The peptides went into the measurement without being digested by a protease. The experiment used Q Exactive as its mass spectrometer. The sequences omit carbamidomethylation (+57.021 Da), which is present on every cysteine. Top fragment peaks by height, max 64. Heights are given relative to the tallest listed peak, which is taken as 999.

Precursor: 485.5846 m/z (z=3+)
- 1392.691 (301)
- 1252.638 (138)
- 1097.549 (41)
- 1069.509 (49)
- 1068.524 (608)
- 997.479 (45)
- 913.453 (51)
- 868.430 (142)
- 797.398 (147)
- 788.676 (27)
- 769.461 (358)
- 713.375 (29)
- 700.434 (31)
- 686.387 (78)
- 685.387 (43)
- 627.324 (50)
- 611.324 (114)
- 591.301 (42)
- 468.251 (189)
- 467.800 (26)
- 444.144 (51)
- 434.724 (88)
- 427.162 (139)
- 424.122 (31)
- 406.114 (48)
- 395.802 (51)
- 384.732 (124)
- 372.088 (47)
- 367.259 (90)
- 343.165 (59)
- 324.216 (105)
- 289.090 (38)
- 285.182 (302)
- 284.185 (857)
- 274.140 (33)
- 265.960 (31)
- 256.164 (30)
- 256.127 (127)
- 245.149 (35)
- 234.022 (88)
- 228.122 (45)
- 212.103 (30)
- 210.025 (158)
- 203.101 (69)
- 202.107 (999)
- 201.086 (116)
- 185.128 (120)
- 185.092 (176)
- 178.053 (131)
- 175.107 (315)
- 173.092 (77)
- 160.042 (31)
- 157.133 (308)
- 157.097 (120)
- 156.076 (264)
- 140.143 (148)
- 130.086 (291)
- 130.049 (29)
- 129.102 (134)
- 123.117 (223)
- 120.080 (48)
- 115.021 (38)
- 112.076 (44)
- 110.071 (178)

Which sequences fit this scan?
TTAIAEAWARLDH (confidence 99%)

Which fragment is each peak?
110.071 = Imm-H, 156.076 = y_1, 175.107 = a_2, 185.092 = b_2-H2O, 203.101 = b_2, 256.127 = b_3-H2O, 256.164 = internal-AIA, 274.140 = b_3, 434.724 = y_7(2+), 591.301 = y_10(2+), 611.324 = y_5, 797.398 = y_6, 868.430 = y_7, 997.479 = y_8, 1068.524 = y_9, 1252.638 = y_11

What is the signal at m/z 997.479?
The ion at m/z 997.479 is y_8, corresponding to the last 8 residues (EAWARLDH), charge 1+.